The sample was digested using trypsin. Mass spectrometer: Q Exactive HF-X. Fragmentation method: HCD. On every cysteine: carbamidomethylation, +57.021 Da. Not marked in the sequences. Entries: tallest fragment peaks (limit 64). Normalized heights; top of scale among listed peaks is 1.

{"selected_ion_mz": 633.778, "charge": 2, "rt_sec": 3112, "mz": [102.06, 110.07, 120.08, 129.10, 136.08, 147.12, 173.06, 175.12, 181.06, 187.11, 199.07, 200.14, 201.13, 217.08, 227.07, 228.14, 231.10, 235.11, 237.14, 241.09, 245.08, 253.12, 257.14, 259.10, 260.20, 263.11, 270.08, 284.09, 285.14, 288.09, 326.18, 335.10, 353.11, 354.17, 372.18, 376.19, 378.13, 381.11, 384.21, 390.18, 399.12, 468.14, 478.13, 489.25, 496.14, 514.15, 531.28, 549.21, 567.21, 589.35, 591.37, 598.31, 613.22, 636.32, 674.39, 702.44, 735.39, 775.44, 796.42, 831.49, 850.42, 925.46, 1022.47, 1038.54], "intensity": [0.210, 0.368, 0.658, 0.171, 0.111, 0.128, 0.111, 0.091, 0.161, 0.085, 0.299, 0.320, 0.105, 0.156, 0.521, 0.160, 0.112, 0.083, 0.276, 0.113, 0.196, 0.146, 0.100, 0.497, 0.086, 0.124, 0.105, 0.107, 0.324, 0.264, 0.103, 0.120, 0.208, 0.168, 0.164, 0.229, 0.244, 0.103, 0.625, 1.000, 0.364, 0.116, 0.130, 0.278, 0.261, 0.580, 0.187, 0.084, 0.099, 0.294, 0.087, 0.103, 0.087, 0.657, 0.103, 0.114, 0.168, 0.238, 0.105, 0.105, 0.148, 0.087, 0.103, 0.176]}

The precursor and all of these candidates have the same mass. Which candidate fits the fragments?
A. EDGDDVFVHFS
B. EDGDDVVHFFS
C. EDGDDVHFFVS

Option: A; peptide: EDGDDVFVHFS. Count of matched b and y ions: 8 for A, 6 for B and 5 for C.

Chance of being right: 0.99
Identified fragments:
y2: 253.12
y3: 390.18
y4: 489.25
y5: 636.32
y6: 735.39
y7: 850.42
y9: 1022.47
b2: 245.08
y2-H2O: 235.11
b2-H2O: 227.07
b3-H2O: 284.09
b4-H2O: 399.12
b5-H2O: 514.15
b6-H2O: 613.22
a1: 102.06
a2: 217.08
int. DG: 173.06
int. VH: 237.14
int. HF-CO: 257.14
int. HF: 285.14
int. DGD: 288.09
int. FVH: 384.21
int. FVHF: 531.28
H immonium: 110.07
F immonium: 120.08